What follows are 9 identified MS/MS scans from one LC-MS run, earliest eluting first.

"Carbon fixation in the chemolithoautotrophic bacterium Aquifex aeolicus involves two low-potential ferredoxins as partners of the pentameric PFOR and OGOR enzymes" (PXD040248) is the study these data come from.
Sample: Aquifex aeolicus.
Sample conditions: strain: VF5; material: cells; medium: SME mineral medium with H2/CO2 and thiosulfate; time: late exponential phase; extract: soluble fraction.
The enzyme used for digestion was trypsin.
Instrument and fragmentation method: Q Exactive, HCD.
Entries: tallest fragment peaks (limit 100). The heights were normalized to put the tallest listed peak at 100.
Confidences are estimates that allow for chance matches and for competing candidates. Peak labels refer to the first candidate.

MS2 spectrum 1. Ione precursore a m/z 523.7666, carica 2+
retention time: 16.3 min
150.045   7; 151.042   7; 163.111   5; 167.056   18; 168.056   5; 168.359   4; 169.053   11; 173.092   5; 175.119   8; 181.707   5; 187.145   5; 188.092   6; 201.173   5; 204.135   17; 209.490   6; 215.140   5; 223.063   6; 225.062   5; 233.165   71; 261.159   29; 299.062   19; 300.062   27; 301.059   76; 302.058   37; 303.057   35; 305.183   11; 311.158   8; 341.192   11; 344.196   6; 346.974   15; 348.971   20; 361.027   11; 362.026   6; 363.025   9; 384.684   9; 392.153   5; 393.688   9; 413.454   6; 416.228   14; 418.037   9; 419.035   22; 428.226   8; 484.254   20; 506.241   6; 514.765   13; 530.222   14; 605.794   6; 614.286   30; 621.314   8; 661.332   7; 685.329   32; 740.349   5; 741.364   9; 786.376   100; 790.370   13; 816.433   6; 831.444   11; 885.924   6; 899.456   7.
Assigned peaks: y2 204.135; a2 233.165; b2 261.159; y3 341.192; b3-H2O 344.196; y8-H2O++ 384.684; y8++ 393.688; y4 428.226; precursor-H2O++ 514.765; y6 614.286; y7 685.329; y8 786.376; y9 899.456
Peptide: FLTAGESHGK, 0.99

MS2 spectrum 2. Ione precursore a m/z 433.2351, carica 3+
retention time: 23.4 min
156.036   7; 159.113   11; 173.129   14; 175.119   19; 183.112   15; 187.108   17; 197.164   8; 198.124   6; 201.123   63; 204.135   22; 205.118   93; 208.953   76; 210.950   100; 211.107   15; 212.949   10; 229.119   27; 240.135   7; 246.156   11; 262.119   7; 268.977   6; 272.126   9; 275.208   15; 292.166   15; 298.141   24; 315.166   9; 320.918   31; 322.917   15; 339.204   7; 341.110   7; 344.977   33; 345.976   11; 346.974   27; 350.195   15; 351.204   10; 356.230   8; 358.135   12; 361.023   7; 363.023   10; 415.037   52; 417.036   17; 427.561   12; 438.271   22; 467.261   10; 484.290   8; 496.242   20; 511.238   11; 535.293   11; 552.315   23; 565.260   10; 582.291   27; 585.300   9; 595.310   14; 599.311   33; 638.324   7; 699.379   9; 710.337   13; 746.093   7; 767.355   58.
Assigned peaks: y2 275.208; b3-NH3 339.204; y5++ 350.195; b3 356.230; precursor-NH3+++ 427.561; y3 438.271; b4-NH3 467.261; b4 484.290; y4-NH3 535.293; y4 552.315; b5-NH3 582.291; y9++ 585.300; b5 599.311; y5 699.379
Peptide: KINQDFNYKK, 0.99

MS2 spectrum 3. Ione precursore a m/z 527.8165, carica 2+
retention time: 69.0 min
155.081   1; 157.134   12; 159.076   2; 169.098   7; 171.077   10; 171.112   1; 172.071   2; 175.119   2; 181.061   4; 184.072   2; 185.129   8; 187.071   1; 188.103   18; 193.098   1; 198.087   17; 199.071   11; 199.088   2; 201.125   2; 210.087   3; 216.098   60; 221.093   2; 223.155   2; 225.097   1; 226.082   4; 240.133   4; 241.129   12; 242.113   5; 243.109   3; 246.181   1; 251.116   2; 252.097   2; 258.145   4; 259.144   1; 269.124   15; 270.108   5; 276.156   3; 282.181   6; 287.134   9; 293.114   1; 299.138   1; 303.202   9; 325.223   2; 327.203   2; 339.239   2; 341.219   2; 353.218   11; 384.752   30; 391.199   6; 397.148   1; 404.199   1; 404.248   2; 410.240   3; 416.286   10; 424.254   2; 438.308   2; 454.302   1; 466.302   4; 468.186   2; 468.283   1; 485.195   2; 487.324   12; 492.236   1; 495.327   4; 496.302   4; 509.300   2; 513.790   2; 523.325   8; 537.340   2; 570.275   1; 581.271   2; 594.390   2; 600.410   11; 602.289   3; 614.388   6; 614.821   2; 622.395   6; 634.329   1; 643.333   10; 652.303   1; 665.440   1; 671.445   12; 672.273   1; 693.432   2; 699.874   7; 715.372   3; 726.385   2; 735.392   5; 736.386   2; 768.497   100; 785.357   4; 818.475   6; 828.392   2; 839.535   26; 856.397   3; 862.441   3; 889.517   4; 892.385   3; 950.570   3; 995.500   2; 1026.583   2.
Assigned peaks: internal AI-CO 157.134; internal AP 169.098; internal LG 171.112; internal AI 185.129; a2 188.103; b2-H2O 198.087; b2-NH3 199.071; b2-H2O isotope 199.088; b2 216.098; internal APA 240.133; y2 246.181; b3-H2O 269.124; b3-NH3 270.108; internal PAI 282.181; b3 287.134; y3 303.202; internal ALGV 341.219; internal APAI 353.218; y8++ 384.752; y4 416.286; internal PAIAL 466.302; y5 487.324; internal PAIALG 523.325; y6 600.410; y7 671.445; y8 768.497; y9 839.535
Peptide: NTAPAIALGVK, 0.99

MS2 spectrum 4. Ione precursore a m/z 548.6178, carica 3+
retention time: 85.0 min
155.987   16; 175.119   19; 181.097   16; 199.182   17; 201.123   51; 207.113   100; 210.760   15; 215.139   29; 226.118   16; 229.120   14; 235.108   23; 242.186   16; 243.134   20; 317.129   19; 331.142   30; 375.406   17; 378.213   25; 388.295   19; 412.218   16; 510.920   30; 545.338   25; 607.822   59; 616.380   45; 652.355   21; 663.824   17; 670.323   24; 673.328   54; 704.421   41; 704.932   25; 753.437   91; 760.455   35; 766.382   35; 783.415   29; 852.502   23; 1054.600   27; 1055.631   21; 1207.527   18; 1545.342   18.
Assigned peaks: y1 175.119; internal C(cam)GV 317.129; b3 331.142; y14+++ 510.920; y5 545.338; y11++ 607.822; y6 616.380; y7 753.437; y8 852.502; y10 1054.600
Peptide: IC(cam)GVC(cam)TTVHAIASVR, 0.99

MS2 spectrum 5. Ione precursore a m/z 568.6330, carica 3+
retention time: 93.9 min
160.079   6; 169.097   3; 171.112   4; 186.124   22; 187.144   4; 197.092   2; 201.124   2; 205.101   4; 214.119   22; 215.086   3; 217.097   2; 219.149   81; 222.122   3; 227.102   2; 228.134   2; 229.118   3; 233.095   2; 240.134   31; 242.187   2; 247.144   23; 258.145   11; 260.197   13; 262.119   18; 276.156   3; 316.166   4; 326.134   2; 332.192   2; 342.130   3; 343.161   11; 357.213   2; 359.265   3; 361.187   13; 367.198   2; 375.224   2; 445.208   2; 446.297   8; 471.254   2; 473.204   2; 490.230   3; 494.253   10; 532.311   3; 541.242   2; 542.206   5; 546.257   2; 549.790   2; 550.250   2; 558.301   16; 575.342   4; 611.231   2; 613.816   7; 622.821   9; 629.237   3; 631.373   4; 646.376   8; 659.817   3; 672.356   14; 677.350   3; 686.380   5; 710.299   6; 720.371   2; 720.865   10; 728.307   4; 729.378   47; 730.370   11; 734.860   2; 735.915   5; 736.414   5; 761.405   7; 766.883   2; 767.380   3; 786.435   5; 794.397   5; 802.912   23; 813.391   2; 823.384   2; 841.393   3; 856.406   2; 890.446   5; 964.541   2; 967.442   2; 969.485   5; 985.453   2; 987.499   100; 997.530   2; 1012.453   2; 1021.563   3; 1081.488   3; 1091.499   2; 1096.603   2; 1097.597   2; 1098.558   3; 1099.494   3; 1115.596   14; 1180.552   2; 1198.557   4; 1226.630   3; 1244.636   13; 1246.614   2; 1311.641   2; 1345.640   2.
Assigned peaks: internal NV-CO 186.124; internal VE-CO 201.124; internal NV 214.119; a2 219.149; internal PE 227.102; internal VE 229.118; internal EK-H2O 240.134; y2-H2O 242.187; b2 247.144; internal EK 258.145; y2 260.197; internal FN 262.119; internal PED 342.130; internal NVE 343.161; internal VEK 357.213; y3 359.265; b3 361.187; y4 446.297; internal NVEK 471.254; internal FNVE 490.230; y9++ 494.253; internal PEDAE 542.206; y10-NH3++ 549.790; y10++ 558.301; y5 575.342; y11-H2O++ 613.816; y11++ 622.821; internal PEDAES 629.237; y6 646.376; y12++ 672.356; y13-H2O++ 720.371; y13-NH3++ 720.865; y13++ 729.378; y7 761.405; y14-NH3++ 794.397; y14++ 802.912; y8 890.446; y9-H2O 969.485; y9 987.499; y10-NH3 1098.558; y10 1115.596; y11-H2O 1226.630; y11 1244.636
Peptide: VFNVEKPEDAESVLK, 0.99

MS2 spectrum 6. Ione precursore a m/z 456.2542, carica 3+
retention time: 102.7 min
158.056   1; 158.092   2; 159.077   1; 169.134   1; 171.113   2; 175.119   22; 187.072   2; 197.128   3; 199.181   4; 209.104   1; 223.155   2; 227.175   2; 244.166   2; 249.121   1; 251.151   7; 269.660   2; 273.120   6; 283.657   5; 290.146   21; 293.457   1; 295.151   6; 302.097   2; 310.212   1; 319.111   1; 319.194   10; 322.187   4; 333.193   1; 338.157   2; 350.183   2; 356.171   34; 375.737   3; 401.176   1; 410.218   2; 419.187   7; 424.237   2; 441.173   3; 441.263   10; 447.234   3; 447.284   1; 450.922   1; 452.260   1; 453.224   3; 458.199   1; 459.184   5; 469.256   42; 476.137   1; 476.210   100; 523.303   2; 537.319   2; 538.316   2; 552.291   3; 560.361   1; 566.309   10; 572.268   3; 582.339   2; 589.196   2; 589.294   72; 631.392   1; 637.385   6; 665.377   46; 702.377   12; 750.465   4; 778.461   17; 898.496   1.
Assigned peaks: y1-NH3 158.092; internal GE-CO 159.077; internal PV-CO 169.134; internal LG 171.113; y1 175.119; internal GE 187.072; internal PV 197.128; internal IL-CO 199.181; internal AH 209.104; internal HL-CO 223.155; internal IL 227.175; internal HL 251.151; y2-NH3 273.120; b5++ 283.657; y2 290.146; y5++ 295.151; internal GED 302.097; internal LPV 310.212; internal AHL 322.187; b6++ 333.193; b3-H2O 338.157; b3 356.171; y3-H2O 401.176; y3 419.187; a4 441.263; y4-H2O 458.199; y4-NH3 459.184; b4 469.256; y4 476.210; a5 538.316; b5 566.309; y5-NH3 572.268; y5 589.294; a6 637.385; b6 665.377; y6 702.377; a7 750.465; b7 778.461; y8 898.496
Peptide: FAHLPVILGEDR, 0.99

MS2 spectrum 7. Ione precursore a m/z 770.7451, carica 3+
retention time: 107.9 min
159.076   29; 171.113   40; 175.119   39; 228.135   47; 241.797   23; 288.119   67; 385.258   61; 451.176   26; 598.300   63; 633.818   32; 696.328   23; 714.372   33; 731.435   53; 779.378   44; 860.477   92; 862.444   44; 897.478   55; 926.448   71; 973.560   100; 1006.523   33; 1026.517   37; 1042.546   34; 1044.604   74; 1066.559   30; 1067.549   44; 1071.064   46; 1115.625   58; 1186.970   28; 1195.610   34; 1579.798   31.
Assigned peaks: b2 171.113; b3 228.135; b13++ 598.300; b14++ 633.818; y6 731.435; y7 860.477; y8 973.560; y19++ 1006.523; y9 1044.604; b12 1066.559; y10 1115.625; b13 1195.610; b17 1579.798
Peptide: GLGAGAKPEVGEEAALEDIDKIK, 0.90

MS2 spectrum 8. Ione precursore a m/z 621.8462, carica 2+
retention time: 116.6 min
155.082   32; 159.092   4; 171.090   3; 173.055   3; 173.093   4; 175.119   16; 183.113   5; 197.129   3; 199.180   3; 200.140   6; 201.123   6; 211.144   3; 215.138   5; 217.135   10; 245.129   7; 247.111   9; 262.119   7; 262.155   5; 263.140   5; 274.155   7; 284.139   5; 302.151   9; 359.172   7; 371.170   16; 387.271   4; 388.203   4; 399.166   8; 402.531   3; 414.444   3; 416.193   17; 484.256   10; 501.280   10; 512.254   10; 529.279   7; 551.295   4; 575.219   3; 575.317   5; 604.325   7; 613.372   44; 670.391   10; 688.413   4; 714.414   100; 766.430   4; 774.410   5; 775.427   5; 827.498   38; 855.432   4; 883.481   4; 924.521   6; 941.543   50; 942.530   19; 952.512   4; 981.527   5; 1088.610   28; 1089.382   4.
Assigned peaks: b2 155.082; y1 175.119; internal IT-H2O 197.129; internal IT 215.138; internal PF-CO 217.135; internal PF 245.129; internal FN 262.119; a3 274.155; b3-H2O 284.139; b3 302.151; internal PFN 359.172; y3 387.271; b4-NH3 399.166; b4 416.193; a5 501.280; b5-NH3 512.254; b5 529.279; y5 613.372; y6 714.414; y7 827.498; y8-NH3 924.521; y8 941.543; y9 1088.610
Peptide: GPFNITPELVR, 0.99

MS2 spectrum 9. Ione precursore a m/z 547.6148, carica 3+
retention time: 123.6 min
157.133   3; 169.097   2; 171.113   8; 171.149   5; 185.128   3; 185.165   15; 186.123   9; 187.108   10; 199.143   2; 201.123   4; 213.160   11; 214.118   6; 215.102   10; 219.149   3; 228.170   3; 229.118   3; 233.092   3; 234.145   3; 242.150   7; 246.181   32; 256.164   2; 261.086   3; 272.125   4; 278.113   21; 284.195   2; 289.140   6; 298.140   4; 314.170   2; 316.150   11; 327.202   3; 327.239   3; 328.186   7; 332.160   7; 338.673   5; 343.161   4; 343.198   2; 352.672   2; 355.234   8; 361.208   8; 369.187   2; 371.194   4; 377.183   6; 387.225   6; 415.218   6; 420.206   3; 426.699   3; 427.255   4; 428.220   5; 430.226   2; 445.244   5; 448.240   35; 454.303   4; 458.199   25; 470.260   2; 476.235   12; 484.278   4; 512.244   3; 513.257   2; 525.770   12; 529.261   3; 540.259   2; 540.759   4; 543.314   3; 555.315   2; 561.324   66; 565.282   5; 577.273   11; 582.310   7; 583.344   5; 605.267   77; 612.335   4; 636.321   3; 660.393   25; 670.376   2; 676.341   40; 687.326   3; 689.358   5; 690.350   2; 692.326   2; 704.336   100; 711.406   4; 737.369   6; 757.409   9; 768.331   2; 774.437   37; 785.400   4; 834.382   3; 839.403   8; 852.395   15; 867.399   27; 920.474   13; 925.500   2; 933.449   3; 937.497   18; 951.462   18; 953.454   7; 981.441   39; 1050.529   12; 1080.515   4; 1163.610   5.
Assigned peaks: internal VL-CO 185.165; internal NV-CO 186.123; internal DV-CO 187.108; internal LS 201.123; internal VL 213.160; internal NV 214.118; internal DV 215.102; y2-H2O 228.170; y2 246.181; internal YN 278.113; internal LSD-H2O 298.140; internal LSD 316.150; internal NVL 327.202; y3-H2O 343.198; b6++ 352.672; y3 361.208; internal VYN 377.183; internal VLSD 415.218; y4-H2O 430.226; y4 448.240; b4 458.199; b9++ 540.759; y5-H2O 543.314; y5 561.324; a5 577.273; b5 605.267; y6 660.393; a6 676.341; b6 704.336; y7-NH3 757.409; y7 774.437; a7 839.403; b7 867.399; y8-NH3 920.474; y8 937.497; b8 981.441; b9 1080.515
Peptide: DRGEFVYNVLSDVK, 0.99
Probable second peptide in the scan: VAALVEAGVDVIVVDTAHGHSK (4+, m/z 547.55): b2 171.113; y2 234.145; b3 242.150; b4 355.234; b5 454.303; y5 565.282; b6 583.344; y6 636.321; b8 711.406; y7 737.369; y8 852.395; b10 925.500; y9 951.462; y10 1050.529; y11 1163.610